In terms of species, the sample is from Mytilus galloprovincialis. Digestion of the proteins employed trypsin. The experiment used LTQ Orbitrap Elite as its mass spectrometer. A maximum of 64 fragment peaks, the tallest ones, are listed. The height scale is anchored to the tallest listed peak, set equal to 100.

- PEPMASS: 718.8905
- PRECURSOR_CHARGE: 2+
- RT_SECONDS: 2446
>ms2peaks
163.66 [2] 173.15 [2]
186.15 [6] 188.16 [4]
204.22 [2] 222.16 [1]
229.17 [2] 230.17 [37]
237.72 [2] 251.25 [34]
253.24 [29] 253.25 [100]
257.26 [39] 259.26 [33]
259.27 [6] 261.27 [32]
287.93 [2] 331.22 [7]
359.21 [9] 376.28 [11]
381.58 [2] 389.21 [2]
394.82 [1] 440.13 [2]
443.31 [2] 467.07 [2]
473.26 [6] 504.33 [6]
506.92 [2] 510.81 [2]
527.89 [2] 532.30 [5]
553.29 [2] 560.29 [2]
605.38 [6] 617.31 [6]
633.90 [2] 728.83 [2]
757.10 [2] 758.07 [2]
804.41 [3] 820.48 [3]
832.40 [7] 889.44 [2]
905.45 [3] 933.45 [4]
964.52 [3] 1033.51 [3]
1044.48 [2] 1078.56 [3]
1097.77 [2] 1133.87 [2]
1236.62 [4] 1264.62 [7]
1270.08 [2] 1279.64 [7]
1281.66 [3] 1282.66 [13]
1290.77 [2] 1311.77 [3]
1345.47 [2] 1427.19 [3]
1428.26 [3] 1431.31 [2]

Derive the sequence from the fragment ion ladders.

A precursor at m/z 718.8905 with charge 2+ means a neutral mass of 1435.766 Da.

The y-ion series, read from the C-terminus, with a start of 19.018 (water plus a proton):
y1 376.28: +357.26 = K(+229.16)
y2 504.33: +128.05 = Q
y3 605.38: +101.05 = T
y5 820.48: +215.10 = maybe N + T, or Q + S; order not shown
y7 964.52: +144.04 = maybe G + S; order not shown
y8 1078.56: +114.04 = N
Taking the last y ion from MH+ leaves 358.21 = E with the terminal +229.16

b ions read from the N-terminal end; the starting point is a proton (1.007):
b1 359.21: +358.20 = E with the terminal +229.16
b2 473.26: +114.05 = N
b3 560.29: +87.03 = S
b4 617.31: +57.02 = G
b6 832.40: +215.09 = maybe N + T, or Q + S; order not shown
b7 933.45: +101.05 = T
MH+ less water exceeds the last b ion by 485.31, corresponding to maybe K(+229.16) + Q; order not shown

Reading, N- to C-terminus: (+229.16)-ENSG[215.09 Da]TQK(+229.16) (unresolved stretches are given as masses).

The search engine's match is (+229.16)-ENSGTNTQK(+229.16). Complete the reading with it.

TN weighs 215.091, for the gap of 215.09.
The peptide's calculated mass is 1435.767 Da.

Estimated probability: 0.99
Interpreted peaks:
* 230.17 = whole tag
* 331.22 = a1+
* 359.21 = b1+
* 376.28 = y1+
* 473.26 = b2+
* 504.33 = y2+
* 532.30 = a3+
* 560.29 = b3+
* 605.38 = y3+
* 617.31 = b4+
* 820.48 = y5+
* 832.40 = b6+
* 905.45 = a7+
* 933.45 = b7+
* 964.52 = y7+
* 1044.48 = b8-NH3+
* 1078.56 = y8+